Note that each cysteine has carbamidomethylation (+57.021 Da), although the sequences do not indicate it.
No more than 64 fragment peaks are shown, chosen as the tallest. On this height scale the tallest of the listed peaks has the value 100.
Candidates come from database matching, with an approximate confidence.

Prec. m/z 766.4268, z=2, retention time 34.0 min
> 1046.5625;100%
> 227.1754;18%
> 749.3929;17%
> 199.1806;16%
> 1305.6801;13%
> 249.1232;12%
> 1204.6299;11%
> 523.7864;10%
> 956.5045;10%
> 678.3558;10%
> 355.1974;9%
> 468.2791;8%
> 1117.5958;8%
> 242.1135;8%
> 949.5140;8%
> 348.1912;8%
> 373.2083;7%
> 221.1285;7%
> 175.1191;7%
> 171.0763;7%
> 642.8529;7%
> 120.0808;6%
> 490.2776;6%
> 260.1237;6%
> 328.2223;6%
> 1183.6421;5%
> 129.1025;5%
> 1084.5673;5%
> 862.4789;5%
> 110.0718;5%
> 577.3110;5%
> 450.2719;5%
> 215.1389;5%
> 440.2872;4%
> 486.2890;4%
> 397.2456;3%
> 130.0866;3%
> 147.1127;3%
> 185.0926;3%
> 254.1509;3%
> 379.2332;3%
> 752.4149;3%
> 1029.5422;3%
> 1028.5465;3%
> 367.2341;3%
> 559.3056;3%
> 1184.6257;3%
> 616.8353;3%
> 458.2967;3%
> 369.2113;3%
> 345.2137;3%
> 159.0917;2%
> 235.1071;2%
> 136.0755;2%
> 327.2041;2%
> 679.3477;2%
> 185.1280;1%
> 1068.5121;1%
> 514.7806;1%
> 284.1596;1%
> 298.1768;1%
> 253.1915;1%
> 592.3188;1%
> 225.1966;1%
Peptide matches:
1. LLTSAPSLATSPAFR 99%
Modified residues: none; Elemental formula: C69H114N18O21; Matched intensity: 70%; Bonds covered: 11 of 14; Source protein: Alpha-N-acetylglucosaminidase (NAGLU, P54802); Residues: 543-557; Order not shown by the fragments: P12-F14
Explained peaks:
> 1046.5625;100% [y10]
> 227.1754;18% [b2]
> 749.3929;17% [y7]
> 199.1806;16% [a2]
> 1305.6801;13% [y13]
> 249.1232;12% [none]
> 1204.6299;11% [y12]
> 523.7864;10% [y10++]
> 956.5045;10% [none]
> 678.3558;10% [y6]
> 355.1974;9% [none]
> 468.2791;8% [b5-H2O]
> 1117.5958;8% [y11]
> 242.1135;8% [internal TSA-H2O]
> 949.5140;8% [y9]
> 348.1912;8% [none]
> 373.2083;7% [internal LTSA]
> 221.1285;7% [none]
> 175.1191;7% [y1]
> 171.0763;7% [none]
> 642.8529;7% [none]
> 120.0808;6% [immonium F]
> 490.2776;6% [y4]
> 260.1237;6% [internal TSA]
> 328.2223;6% [b3]
> 1183.6421;5% [none]
> 129.1025;5% [none]
> 1084.5673;5% [none]
> 862.4789;5% [y8]
> 110.0718;5% [none]
> 577.3110;5% [y5]
> 450.2719;5% [none]
> 215.1389;5% [internal LT]
> 440.2872;4% [none]
> 486.2890;4% [b5]
> 397.2456;3% [b4-H2O]
> 130.0866;3% [none]
> 147.1127;3% [none]
> 185.0926;3% [internal PS]
> 254.1509;3% [none]
> 379.2332;3% [none]
> 752.4149;3% [none]
> 1029.5422;3% [y10-NH3]
> 1028.5465;3% [y10-H2O]
> 367.2341;3% [none]
> 559.3056;3% [y11++]
> 1184.6257;3% [none]
> 616.8353;3% [none]
> 458.2967;3% [a5]
> 369.2113;3% [internal APSL]
> 345.2137;3% [none]
> 159.0917;2% [none]
> 235.1071;2% [none]
> 136.0755;2% [none]
> 327.2041;2% [none]
> 679.3477;2% [none]
> 185.1280;1% [internal LA]
> 1068.5121;1% [none]
> 514.7806;1% [y10-H2O++]
> 284.1596;1% [none]
> 298.1768;1% [internal PSL]
> 253.1915;1% [none]
> 592.3188;1% [none]
> 225.1966;1% [none]

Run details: The sample material stems from Homo sapiens. Sample details: run type: fraction series; strain: Hep3B; material: cells; health: hepatocellular carcinoma; method: Q Exactive, data-dependent LC-MS/MS; fraction: fraction 17. Note that fragmentation was by HCD.